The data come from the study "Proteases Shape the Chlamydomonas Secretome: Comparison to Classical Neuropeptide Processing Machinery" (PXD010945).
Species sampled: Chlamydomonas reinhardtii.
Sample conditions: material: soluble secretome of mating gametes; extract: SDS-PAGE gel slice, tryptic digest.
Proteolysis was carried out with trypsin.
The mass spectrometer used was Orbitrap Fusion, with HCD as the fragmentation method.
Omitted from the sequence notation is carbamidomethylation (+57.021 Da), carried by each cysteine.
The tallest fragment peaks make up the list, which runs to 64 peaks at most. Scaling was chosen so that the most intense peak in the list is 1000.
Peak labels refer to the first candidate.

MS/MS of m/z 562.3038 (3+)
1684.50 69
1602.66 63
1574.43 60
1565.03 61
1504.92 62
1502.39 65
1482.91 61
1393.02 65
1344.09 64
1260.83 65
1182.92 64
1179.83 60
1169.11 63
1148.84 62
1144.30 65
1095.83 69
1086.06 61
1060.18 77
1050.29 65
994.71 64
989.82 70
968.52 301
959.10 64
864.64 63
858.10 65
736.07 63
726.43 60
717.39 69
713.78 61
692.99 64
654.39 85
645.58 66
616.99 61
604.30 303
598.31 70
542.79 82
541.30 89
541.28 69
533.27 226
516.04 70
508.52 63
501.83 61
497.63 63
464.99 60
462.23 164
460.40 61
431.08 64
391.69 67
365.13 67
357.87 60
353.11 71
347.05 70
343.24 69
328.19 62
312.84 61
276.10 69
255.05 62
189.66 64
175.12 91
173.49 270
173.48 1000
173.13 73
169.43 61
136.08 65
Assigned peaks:
- 175.12: y1 +R
- 462.23: y4 +ATD
- 533.27: y5 +A
- 604.30: y6 +A
- 717.39: y7 +L
- 541.30: b5
- 654.39: b6 +L
- 968.52: b9 +EGQ
Leading candidate: SSLRPLEGQLAAATDR
Assignment confidence: 90%
Modifications: none; Molecular formula: C70H121N23O25; Intensity explained: 22%; Organism: Chlamydomonas reinhardtii; Neutral mass: 1683.890 Da; Residues the ladder does not order: S1-P5, E7-Q9, A13-D15